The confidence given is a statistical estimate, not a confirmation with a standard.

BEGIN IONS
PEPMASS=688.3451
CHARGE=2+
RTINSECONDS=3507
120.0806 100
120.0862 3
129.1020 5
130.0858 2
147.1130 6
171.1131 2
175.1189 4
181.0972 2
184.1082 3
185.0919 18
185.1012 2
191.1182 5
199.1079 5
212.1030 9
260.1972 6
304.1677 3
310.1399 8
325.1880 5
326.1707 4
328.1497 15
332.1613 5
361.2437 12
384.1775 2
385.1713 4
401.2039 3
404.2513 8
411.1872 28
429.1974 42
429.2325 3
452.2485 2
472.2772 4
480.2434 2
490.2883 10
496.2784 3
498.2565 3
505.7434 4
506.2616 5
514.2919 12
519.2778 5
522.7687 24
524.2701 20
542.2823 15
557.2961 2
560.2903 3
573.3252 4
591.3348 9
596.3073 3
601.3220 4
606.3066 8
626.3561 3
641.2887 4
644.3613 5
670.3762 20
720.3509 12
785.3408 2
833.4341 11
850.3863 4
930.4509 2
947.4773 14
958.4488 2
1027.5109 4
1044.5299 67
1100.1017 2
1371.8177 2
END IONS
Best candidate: (+42.01)-AAFPNLNSDSGLK
Match confidence: 99%
Mods: acetylation on the N-terminus
Molecular formula: C60H94N16O21
Calculated mass: 1374.6779 Da
Precursor mass error: -1.7 ppm
Bonds covered: 10 of 12
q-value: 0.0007
Precursor neutral mass: 1374.676 Da
Residues whose order the peaks leave open: A1-A2, S10-G11
Identified fragments: {"120.0806": "imm F", "1044.5299": "y10", "522.7687": "y10++", "185.0919": "b2", "947.4773": "y9", "720.3509": "y7", "833.4341": "y8", "212.1030": "internal PN", "606.3066": "y6", "404.2513": "y4", "147.1130": "y1", "260.1972": "y2", "519.2778": "y5", "129.1020": "y1-H2O", "325.1880": "internal PNL", "332.1613": "b3", "1027.5109": "y10-NH3", "641.2887": "internal PNLNSD", "596.3073": "y11++", "304.1677": "a3", "184.1082": "internal PN-CO", "930.4509": "y9-NH3", "171.1131": "internal GL", "130.0858": "y1-NH3"}

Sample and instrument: Conditions of this sample: organism: Brassica napus; material: rapeseed protein isolate; extract: alkaline extraction, acid precipitation, soluble at pH 7.2, ultrafiltration 3 kDa. The sample was digested using trypsin. The peptide ions were fragmented by HCD; the mass spectrometer was Orbitrap Exploris 480.